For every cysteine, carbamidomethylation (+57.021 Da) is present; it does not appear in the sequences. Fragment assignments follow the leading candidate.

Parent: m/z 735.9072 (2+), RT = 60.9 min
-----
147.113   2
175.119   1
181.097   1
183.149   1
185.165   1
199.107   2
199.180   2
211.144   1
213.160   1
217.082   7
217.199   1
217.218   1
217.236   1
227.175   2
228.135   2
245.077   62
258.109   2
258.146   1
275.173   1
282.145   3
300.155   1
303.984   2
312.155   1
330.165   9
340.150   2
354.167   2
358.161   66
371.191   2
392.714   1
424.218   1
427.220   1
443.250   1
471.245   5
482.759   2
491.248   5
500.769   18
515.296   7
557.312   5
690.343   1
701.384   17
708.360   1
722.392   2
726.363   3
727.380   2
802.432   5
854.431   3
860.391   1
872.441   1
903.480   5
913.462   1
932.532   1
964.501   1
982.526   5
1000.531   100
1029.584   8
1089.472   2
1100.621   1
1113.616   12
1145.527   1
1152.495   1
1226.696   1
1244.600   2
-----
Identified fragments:
y1	175.12
b2	258.11
b3-NH3	354.17
b3	371.19
b4-H2O	424.22
y10²⁺	515.30
y7	722.39
y9	932.53
y10	1029.58
y11	1100.62
Possible identities:
* QELAPPLPAPQGPR	highly likely, 90%
Modifications: none
Theoretical neutral mass: 1469.7991 Da
Precursor error: +0.5 ppm
Intensity explained: 7%
Protein match: Protein transport protein sec16 (SEC16A, F1N6K7)
Protein positions: 1053-1066
Taxon: Bos taurus
Probably mixed in: DEILPTTPISEQK/2 at m/z 735.89, with y1 147.11, b2 245.08, y2 275.17, b3 358.16, b4 471.25, y4 491.25, y6 701.38, y7 802.43, y8 903.48, y9 1000.53, y10 1113.62, y11 1226.70

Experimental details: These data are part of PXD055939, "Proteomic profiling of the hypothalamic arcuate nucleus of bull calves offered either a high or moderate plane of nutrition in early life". Derived from Bos taurus. Sample conditions: material: hypothalamic arcuate nucleus. Enzyme used for proteolysis: trypsin. Run on Q Exactive HF, fragmented with HCD.